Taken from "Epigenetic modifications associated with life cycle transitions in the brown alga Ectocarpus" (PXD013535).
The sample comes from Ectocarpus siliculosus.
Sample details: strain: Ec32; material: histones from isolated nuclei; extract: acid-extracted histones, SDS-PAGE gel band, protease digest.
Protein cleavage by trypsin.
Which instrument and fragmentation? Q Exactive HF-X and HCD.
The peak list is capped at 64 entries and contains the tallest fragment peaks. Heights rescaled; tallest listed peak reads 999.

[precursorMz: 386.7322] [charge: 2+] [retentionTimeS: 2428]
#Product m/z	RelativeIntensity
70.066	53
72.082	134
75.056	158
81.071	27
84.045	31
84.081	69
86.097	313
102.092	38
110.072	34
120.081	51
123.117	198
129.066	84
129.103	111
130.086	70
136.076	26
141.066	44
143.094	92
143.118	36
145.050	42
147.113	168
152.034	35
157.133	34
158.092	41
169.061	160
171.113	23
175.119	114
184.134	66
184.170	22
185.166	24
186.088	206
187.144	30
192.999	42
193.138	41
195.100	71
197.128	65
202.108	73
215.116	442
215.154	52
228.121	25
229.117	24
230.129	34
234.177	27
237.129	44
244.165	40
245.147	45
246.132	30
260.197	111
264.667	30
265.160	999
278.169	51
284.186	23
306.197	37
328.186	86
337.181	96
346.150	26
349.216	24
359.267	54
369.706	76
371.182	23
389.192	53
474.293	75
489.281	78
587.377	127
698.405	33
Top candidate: GQLDVLK (confidence 99%)
Calculated monoisotopic mass: 771.4491 Da
Error: +1.0 ppm
Intensity explained: 32%
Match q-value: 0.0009
Protein: Uncharacterized protein (Esi_0230_0018, D7FSA7)
Location: 12-18
Taxon: Ectocarpus siliculosus
Residues whose order the peaks leave open: G1-Q2
Identified fragments:
72.082,V immonium
84.045,Q-NH3 immonium
84.081,K-NH3 immonium
86.097,L/I immonium
129.103,y_1-H2O
130.086,y_1-NH3
147.113,y_1
158.092,a_2
169.061,b_2-NH3
186.088,b_2
260.197,y_2
328.186,internal LDV
349.216,y_6-H2O 2+
359.267,y_3
474.293,y_4
587.377,y_5
698.405,y_6-NH3